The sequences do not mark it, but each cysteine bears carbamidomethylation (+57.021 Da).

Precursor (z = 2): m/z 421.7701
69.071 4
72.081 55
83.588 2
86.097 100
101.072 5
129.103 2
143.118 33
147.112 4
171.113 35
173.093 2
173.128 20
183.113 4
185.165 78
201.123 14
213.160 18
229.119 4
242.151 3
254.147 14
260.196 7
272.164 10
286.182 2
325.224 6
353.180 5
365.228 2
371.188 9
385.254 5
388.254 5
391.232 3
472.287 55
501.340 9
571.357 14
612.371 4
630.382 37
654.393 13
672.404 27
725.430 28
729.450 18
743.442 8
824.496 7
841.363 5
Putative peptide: IVELQLK [almost certain]
PTMs: none
Chemical formula: C39H71N9O11
Calculated mass: 841.5273 Da
Explained intensity: 54%
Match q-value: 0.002
Specificity: one end was not made by the enzyme
Stretches of unproven order: none
Labelled peaks: 72.081 is immonium V, 86.097 is immonium L/I, 101.072 is immonium Q, 129.103 is y1-H2O+, 147.112 is y1+, 185.165 is a2+, 201.123 is int VE-CO, 213.160 is b2+, 229.119 is int VE, 242.151 is int LQ, 260.196 is y2+, 365.228 is y6++, 388.254 is y3+, 501.340 is y4+, 612.371 is y5-H2O+, 630.382 is y5+, 729.450 is y6+

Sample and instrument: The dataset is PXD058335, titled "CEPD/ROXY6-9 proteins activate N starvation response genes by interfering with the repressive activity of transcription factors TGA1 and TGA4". Source organism: Arabidopsis thaliana. Sample details: strain: Col-0; material: root; treatment: biotin 150 µM, 1 h; extract: streptavidin pull-down of biotinylated proteins. The sample was digested using trypsin. The mass spectrometer was Q Exactive HF. The software merged each recognised isotope cluster into one peak at charge 1.